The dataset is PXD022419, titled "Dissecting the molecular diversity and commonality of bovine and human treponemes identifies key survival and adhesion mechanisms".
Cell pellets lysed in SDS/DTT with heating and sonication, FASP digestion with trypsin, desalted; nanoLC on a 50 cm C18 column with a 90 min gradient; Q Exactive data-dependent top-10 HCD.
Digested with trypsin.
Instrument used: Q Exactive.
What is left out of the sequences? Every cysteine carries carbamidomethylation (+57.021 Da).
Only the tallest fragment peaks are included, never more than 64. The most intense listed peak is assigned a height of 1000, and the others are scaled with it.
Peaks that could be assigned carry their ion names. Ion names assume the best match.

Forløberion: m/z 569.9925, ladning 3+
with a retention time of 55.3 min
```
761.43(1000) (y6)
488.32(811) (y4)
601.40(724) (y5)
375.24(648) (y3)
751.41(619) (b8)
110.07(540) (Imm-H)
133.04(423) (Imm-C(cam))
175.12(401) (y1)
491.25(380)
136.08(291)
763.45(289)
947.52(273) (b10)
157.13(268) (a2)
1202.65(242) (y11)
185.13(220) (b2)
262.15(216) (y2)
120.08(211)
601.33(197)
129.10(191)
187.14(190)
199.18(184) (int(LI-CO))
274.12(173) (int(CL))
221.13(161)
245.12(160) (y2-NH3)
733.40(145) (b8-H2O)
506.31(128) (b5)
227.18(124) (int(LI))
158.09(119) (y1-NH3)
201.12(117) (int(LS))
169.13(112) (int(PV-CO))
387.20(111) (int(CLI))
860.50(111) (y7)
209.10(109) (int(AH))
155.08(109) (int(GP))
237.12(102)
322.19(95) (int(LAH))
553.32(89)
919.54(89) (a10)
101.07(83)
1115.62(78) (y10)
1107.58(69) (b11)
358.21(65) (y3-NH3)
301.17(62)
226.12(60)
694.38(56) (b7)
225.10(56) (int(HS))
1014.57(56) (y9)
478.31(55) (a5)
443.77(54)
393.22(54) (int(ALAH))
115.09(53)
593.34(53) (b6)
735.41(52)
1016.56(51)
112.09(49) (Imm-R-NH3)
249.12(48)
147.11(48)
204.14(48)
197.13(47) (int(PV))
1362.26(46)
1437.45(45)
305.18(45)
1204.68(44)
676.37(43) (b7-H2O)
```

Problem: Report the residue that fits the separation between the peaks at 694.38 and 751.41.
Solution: The residue matching the gap of 57.03 is glycine (G), residue mass 57.02.

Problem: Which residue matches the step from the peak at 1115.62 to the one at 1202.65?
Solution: The spacing comes out at 87.03. That corresponds to serine (S), residue mass 87.03.

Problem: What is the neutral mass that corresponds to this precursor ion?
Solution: Result 1706.956 Da; calc: (m/z − 1.00728) × 3.

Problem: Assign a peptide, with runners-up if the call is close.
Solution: IALAHSTGPVCLILSR
Probability correct: 99%

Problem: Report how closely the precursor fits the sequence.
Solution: m/z calculated: 569.9907. Resulting error: +3.2 ppm.

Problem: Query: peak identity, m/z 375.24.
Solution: m/z: 375.24 | Ion: y3 | Description: the last 3 residues (LSR), charge 1+

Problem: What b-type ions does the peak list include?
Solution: b2, b5, b6, b7, b8, b10 and b11.

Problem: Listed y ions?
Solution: y1, y2, y3, y4, y5, y6, y7, y9, y10 and y11.